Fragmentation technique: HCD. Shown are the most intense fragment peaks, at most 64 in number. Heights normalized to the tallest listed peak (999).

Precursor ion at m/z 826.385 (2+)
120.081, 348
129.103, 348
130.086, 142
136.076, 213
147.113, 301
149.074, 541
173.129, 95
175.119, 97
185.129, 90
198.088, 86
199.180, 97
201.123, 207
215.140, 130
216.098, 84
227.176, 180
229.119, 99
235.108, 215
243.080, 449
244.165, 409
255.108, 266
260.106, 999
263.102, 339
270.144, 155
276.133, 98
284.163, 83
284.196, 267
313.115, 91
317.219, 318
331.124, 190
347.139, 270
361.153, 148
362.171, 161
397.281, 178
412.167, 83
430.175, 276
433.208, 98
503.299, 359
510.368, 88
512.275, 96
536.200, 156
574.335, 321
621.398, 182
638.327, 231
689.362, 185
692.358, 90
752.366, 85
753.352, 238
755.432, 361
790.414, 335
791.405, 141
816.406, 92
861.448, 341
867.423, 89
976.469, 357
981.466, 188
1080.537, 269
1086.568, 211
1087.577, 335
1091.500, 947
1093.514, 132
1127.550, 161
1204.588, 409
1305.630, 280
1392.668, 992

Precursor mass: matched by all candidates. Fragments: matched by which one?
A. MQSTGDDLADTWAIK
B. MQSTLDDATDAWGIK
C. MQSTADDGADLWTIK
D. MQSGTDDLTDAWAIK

Option B: MQSTLDDATDAWGIK. Matching the b and y ions to the spectrum gives 6 for A, 14 for B, 6 for C and 5 for D.

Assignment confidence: confident, 99%
Fragment annotation: 129.103 = y(1)-H2O | 130.086 = y(1)-NH3 | 147.113 = y(1) | 198.088 = internal QS-H2O | 201.123 = internal LD-CO | 215.140 = internal TL | 216.098 = internal QS | 229.119 = internal LD | 243.080 = b(2)-NH3 | 260.106 = b(2) | 317.219 = y(3) | 347.139 = b(3) | 430.175 = b(4)-H2O | 503.299 = y(4) | 574.335 = y(5) | 689.362 = y(6) | 790.414 = y(7) | 861.448 = y(8) | 976.469 = y(9) | 1091.500 = y(10) | 1204.588 = y(11) | 1305.630 = y(12) | 1392.668 = y(13)